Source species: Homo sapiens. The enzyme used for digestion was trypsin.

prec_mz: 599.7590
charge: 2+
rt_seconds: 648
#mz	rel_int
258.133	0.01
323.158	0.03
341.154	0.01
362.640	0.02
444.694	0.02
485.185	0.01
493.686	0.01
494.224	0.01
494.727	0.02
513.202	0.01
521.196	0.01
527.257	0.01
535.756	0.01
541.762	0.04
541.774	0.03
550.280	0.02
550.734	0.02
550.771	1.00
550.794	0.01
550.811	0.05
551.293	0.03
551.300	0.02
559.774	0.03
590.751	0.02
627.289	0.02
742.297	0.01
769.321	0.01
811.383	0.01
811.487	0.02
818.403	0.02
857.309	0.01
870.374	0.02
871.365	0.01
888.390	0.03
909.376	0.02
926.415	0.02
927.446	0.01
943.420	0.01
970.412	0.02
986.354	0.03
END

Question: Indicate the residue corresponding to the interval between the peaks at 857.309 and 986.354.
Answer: Delta = 129.045; match: glutamate (E) (residue mass 129.043).

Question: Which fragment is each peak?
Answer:
258.133 → y4-H3PO4(2+)
362.640 → y5-H2O(2+)
444.694 → y7-H3PO4(2+)
493.686 → y7(2+)
494.224 → y8-H3PO4(2+)
494.727 → y8-H3PO4(2+) 13C
550.771 → prec-H3PO4(2+)
590.751 → prec-H2O(2+)
742.297 → y5
811.383 → b7-H3PO4
857.309 → y6
888.390 → y7-H3PO4
909.376 → b7
926.415 → b8-H3PO4
986.354 → y7

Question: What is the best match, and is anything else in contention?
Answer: LVEDERS(ph)DR
Probability: 99%

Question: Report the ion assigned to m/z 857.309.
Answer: You are looking at y6 at m/z 857.309, which corresponds to the last 6 residues (DERSDR), charge 1+.

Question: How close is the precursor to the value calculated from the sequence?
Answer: Calculated m/z 599.7586 implies an error of +0.6 ppm.

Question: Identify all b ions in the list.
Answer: b7.

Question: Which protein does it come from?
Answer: Ceramide synthase 2 (CERS2, Q96G23), residues 335 to 343.